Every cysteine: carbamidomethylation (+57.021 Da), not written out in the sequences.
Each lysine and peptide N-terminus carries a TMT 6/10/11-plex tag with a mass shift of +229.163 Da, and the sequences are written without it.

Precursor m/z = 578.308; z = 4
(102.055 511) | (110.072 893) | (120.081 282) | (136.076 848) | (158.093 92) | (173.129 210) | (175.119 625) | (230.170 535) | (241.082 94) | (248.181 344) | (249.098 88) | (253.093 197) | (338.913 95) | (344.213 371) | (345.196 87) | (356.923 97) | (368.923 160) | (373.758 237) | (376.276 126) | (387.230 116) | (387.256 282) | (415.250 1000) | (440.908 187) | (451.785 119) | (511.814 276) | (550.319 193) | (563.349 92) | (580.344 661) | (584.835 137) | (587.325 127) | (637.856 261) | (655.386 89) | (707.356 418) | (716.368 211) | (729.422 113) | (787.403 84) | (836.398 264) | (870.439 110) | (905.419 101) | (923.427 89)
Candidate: NAYEESLDHFETLKR
Confidence: likely, 75%
Peak identities:
- 102.055: imm. E
- 110.072: imm. H
- 120.081: imm. F
- 136.076: imm. Y
- 158.093: y(1)-NH3
- 175.119: y(1)
- 230.170: intact tag
- 253.093: int DH
- 344.213: b(1)
- 373.758: y(4)²⁺
- 387.230: y(7)³⁺
- 387.256: a(2)
- 415.250: b(2)
- 511.814: y(6)²⁺
- 550.319: a(3)
- 580.344: y(7)²⁺
- 637.856: y(8)²⁺
- 707.356: b(4)
- 836.398: b(5)
- 905.419: b(6)-H2O
- 923.427: b(6)

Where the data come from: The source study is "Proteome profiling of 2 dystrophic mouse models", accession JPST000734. Sample: Mus musculus. enzyme=trypsin. The measurements used Q Exactive as the mass spectrometer and HCD for fragmentation.